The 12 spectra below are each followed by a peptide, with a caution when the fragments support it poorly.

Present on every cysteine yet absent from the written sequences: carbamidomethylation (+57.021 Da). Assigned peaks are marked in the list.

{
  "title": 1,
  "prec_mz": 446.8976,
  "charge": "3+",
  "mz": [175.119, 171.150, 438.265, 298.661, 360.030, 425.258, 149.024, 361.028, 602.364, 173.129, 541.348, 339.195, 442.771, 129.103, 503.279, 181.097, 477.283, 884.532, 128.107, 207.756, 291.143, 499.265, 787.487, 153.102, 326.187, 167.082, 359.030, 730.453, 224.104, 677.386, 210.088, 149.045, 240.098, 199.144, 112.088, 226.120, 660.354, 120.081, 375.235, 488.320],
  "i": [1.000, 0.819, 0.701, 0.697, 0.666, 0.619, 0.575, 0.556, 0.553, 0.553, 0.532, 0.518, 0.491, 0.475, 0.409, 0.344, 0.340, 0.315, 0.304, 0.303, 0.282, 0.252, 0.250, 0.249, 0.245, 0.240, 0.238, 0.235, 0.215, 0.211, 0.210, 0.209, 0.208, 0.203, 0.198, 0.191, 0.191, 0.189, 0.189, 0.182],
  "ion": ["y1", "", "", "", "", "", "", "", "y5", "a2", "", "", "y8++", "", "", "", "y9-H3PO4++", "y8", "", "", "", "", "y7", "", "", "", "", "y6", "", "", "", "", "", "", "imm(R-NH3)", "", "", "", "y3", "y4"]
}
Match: VTSS(ph)PGKNLSIR (80%) / VT(ph)SSPGKNLSIR (10%) / VTS(ph)SPGKNLSIR (5%)
The site of the modification is ambiguous.
Measured neutral mass: 1337.671 Da

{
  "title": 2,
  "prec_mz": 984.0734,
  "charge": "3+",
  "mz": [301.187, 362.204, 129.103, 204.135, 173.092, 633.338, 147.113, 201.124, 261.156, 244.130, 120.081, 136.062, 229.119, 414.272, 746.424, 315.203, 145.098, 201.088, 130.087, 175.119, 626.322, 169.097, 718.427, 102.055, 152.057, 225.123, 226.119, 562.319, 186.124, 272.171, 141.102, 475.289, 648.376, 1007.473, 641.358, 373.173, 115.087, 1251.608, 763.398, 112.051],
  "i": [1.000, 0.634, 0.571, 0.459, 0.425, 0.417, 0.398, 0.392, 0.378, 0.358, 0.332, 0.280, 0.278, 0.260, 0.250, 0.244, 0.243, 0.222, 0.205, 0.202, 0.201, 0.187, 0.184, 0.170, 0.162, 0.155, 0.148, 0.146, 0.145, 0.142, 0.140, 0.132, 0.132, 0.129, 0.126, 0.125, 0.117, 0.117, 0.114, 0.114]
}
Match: unassigned
Measured neutral mass: 2949.198 Da

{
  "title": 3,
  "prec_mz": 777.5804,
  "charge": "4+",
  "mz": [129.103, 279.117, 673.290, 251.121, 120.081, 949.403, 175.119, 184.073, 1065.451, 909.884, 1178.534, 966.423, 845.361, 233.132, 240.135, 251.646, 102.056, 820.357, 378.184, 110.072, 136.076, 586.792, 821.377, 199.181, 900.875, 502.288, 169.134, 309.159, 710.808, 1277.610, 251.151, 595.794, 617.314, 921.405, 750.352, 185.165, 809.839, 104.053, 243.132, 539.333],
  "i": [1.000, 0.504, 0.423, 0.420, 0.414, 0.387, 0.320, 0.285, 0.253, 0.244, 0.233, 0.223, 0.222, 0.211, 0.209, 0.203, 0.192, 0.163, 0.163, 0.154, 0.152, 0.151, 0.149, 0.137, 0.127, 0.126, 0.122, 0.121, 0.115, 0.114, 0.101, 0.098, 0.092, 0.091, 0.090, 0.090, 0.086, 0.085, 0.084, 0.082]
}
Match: no confident match
Measured neutral mass: 3106.292 Da

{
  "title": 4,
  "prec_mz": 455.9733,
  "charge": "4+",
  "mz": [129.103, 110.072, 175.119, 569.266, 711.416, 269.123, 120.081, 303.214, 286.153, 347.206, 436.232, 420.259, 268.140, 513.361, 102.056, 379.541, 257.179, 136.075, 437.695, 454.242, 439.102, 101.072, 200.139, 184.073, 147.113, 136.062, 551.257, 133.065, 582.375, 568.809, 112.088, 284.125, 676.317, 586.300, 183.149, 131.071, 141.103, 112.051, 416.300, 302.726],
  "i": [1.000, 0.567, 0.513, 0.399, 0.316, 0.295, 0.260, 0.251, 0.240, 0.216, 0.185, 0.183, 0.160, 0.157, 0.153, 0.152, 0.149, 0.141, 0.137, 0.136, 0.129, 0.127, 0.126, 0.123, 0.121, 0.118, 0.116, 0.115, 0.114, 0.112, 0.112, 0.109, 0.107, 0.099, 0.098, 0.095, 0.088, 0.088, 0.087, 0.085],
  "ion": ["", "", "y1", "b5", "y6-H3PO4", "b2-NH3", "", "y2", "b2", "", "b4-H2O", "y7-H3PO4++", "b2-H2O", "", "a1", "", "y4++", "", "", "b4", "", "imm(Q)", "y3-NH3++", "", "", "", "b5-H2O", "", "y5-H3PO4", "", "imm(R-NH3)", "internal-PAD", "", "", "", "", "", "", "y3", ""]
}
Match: ERPADQDAKES(ph)PIKR via the M+1 peak (99%)
Share of listed intensity explained: 48% | Measured neutral mass: 1819.864 Da (M+1 peak)

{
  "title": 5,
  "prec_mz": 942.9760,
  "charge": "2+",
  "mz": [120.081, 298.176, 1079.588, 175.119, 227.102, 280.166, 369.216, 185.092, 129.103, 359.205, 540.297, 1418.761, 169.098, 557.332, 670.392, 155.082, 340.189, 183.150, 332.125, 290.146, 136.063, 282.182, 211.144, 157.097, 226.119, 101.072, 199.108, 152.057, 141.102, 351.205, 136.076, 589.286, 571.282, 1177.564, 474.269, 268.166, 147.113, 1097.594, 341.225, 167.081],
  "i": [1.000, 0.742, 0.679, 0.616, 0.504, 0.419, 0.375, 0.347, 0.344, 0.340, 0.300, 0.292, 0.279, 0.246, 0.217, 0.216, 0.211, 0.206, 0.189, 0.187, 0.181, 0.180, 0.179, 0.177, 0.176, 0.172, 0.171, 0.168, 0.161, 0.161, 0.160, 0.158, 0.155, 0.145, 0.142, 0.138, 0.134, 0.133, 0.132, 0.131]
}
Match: unassigned
Measured neutral mass: 1883.937 Da

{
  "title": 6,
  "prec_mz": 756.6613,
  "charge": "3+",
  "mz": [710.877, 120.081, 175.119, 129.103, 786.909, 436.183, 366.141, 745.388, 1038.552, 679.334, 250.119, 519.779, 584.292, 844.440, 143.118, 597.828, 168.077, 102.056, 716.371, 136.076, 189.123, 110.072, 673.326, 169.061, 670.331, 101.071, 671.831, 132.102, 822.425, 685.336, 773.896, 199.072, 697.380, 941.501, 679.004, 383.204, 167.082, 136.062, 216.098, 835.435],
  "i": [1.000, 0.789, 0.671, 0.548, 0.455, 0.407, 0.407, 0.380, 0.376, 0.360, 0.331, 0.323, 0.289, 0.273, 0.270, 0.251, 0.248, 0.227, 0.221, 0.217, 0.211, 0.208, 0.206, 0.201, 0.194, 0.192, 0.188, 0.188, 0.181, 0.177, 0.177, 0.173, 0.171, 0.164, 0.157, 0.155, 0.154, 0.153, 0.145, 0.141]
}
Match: no reliable match
Measured neutral mass: 2266.962 Da

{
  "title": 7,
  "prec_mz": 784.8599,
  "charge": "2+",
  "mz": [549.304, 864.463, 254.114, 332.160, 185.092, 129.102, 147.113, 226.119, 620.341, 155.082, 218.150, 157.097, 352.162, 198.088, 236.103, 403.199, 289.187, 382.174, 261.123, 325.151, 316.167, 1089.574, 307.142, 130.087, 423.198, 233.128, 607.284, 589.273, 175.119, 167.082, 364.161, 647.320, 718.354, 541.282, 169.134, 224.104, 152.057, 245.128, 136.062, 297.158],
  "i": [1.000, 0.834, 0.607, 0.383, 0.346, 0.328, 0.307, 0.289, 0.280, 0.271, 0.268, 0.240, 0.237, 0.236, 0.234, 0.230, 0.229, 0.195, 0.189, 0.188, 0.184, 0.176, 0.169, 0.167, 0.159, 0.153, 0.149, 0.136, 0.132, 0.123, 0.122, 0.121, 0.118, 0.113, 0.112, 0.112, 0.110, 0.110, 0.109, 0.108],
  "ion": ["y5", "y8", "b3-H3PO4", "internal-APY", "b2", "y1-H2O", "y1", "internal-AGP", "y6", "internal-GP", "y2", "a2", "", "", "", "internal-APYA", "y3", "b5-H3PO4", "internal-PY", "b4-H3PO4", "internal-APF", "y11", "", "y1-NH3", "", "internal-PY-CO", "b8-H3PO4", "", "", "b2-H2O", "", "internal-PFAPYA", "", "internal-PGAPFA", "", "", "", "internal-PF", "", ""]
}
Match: SPS(ph)AGPGAPFAPYAAK (55%) / S(ph)PSAGPGAPFAPYAAK (40%)
The site of the modification is ambiguous.
Measured neutral mass: 1567.705 Da

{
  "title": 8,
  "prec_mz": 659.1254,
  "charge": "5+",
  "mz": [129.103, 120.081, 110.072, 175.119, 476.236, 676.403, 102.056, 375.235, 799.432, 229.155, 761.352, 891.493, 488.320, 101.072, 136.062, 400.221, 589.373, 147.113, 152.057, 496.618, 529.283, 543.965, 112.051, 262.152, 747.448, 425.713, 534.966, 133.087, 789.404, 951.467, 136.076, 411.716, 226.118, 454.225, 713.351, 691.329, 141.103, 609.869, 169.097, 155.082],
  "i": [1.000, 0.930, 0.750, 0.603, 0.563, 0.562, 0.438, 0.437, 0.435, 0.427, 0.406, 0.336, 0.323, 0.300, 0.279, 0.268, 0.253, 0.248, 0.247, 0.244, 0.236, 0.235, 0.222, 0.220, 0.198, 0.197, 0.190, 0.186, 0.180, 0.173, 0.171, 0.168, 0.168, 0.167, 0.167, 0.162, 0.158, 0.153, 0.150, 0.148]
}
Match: no peptide assigned
Measured neutral mass: 3290.591 Da

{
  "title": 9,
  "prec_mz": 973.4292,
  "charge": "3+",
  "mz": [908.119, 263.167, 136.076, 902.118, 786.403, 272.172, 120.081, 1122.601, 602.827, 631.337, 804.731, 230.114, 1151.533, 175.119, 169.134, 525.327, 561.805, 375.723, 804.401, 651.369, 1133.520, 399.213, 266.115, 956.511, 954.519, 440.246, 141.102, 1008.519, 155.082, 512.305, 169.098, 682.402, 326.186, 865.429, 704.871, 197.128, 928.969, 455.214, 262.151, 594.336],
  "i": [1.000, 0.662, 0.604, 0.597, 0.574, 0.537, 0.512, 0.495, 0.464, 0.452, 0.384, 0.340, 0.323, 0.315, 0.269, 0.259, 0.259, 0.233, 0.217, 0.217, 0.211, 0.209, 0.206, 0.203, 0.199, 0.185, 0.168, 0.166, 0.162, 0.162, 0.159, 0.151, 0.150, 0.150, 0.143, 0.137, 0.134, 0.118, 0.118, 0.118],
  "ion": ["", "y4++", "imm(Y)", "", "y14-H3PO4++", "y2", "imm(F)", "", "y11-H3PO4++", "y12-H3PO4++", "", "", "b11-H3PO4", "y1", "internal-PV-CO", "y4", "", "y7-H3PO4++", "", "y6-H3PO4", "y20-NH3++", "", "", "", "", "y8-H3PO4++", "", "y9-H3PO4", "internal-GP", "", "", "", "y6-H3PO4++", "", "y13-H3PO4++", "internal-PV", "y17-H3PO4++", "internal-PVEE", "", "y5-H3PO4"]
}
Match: ELS(ph)PERGDAVDYFGPVEEVGS(ph)PRPR (99%)
Share of listed intensity explained: 58% | Measured neutral mass: 2917.266 Da

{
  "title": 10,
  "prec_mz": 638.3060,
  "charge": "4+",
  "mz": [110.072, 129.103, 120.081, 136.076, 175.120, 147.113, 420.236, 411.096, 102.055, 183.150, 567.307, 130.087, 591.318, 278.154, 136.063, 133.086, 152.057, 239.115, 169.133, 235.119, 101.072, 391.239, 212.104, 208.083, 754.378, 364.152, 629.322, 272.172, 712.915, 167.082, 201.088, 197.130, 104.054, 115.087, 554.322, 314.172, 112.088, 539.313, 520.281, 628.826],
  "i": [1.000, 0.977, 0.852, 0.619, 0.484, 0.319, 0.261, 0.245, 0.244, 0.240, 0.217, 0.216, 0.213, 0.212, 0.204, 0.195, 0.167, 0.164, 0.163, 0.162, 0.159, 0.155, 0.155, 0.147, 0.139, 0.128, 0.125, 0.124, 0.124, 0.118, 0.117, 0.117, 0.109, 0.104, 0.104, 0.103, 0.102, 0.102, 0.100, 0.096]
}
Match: unassigned
Measured neutral mass: 2549.195 Da

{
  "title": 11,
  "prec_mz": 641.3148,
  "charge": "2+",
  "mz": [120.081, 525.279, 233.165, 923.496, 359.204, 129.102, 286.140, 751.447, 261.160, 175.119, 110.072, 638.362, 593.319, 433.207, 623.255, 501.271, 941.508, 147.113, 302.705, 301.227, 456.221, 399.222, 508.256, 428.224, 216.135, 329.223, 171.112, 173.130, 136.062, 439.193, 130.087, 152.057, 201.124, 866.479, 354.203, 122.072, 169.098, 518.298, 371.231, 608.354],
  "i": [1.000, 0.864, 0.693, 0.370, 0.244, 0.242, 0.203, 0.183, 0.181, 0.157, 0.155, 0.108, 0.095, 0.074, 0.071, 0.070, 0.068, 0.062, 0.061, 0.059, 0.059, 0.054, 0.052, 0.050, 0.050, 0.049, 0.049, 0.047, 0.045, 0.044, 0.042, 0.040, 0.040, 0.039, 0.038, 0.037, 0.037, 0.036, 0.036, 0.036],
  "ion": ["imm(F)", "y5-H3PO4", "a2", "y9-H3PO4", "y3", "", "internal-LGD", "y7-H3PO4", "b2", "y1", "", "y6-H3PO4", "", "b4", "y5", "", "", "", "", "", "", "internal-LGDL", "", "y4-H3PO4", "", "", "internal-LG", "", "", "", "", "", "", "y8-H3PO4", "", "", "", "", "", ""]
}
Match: FLGDLLPS(ph)PSR (99%)
Share of listed intensity explained: 74% | Measured neutral mass: 1280.615 Da

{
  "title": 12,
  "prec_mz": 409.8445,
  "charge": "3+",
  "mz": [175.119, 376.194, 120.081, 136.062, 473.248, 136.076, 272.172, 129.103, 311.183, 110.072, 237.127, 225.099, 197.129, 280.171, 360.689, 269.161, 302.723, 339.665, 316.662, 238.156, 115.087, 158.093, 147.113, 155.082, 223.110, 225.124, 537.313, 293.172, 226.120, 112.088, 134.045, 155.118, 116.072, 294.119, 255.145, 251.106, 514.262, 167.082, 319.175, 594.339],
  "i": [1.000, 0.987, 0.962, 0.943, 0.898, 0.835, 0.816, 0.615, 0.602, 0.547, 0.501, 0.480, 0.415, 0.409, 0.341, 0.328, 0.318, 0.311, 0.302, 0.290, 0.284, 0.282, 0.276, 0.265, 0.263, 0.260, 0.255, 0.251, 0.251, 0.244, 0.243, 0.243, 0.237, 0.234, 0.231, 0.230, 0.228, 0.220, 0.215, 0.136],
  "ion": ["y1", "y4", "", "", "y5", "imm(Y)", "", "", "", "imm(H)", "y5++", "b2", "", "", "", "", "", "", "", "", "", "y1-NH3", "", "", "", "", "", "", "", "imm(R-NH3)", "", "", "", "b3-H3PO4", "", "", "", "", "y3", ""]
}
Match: SHS(ph)YSLPGSGR (55%) / SHSYS(ph)LPGSGR (35%) / S(ph)HSYSLPGSGR (5%)
The site of the modification is ambiguous.
Measured neutral mass: 1226.512 Da

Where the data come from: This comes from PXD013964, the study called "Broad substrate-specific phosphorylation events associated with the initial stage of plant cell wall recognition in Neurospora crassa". Sample origin: Neurospora crassa. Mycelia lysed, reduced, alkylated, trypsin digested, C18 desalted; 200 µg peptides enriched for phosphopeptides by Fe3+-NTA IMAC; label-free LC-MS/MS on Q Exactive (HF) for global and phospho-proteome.